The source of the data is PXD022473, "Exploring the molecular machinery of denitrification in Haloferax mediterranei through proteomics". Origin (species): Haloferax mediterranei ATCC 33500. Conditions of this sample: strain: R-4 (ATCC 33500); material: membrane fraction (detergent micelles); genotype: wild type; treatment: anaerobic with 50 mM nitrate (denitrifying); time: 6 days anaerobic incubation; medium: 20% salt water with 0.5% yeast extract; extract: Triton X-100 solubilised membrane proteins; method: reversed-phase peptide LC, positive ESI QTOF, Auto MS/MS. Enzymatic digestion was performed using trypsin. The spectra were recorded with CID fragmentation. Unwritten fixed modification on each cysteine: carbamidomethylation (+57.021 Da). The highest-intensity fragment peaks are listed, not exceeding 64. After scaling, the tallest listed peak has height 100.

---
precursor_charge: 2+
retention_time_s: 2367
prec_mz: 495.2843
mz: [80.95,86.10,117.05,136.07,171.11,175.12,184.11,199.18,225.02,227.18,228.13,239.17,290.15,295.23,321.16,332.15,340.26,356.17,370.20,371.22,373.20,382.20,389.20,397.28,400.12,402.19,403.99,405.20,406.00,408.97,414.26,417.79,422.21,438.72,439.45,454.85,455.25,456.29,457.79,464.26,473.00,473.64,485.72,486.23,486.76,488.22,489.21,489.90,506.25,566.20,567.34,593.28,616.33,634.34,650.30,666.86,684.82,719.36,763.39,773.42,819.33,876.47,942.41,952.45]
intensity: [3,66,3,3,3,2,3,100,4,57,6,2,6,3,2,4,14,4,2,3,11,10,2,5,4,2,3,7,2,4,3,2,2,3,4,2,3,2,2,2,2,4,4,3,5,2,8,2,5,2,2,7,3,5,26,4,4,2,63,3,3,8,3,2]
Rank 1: LLLGSTTER
Est. probability: 0.99
Modified residues: none
Chemical formula: C42H76N12O15
Theoretical neutral mass: 988.5553 Da
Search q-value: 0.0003
Protein: Universal stress protein (uspA, I3R6M7)
Precursor neutral mass: 988.554 Da
Interpreted peaks: 86.10 imm L/I, 175.12 y1, 199.18 a2, 227.18 b2, 340.26 b3, 373.20 y7-H2O 2+, 382.20 y7 2+, 397.28 b4, 405.20 y3, 506.25 y4, 567.34 b6-H2O, 593.28 y5, 650.30 y6, 763.39 y7, 876.47 y8